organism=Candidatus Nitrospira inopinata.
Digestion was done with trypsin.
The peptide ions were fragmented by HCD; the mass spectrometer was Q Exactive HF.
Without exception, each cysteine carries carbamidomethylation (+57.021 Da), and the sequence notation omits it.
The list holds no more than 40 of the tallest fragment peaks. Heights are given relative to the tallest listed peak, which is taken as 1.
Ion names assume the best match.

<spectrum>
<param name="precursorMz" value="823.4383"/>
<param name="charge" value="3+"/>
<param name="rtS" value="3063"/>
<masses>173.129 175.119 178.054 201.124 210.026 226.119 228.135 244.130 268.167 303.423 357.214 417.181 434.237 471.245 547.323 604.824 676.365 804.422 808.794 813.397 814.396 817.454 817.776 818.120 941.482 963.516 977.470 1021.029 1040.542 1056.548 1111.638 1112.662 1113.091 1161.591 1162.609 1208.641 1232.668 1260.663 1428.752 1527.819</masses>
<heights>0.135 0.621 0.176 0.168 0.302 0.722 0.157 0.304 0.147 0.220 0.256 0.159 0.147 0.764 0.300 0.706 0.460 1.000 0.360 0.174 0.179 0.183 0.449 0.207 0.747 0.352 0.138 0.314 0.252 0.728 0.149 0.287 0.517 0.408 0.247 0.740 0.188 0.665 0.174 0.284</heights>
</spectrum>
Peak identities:
m/z 173.129: internal LS-CO
m/z 175.119: y1
m/z 201.124: internal LS
m/z 226.119: b2-H2O
m/z 244.130: b2
m/z 268.167: internal AVP
m/z 357.214: b3
m/z 434.237: y4
m/z 471.245: y8^2
m/z 547.323: y5
m/z 604.824: y11^2
m/z 676.365: y6
m/z 804.422: y7
m/z 941.482: y8
m/z 963.516: y17^2
m/z 977.470: b8
m/z 1021.029: y18^2
m/z 1040.542: y9
m/z 1056.548: y19^2
m/z 1113.091: y20^2
m/z 1161.591: b10
m/z 1208.641: y11
m/z 1232.668: a11
m/z 1260.663: b11
m/z 1428.752: b13
m/z 1527.819: b14
Hits:
* (+43.01)-TVLADYDRLAVPAVHQELSTAR - 85%
Error: +4.5 ppm; Precursor neutral mass: 2467.293 Da; Order taken from the database: T1-V2, Y6-R8, L9-A10, P12-A13, S19-A21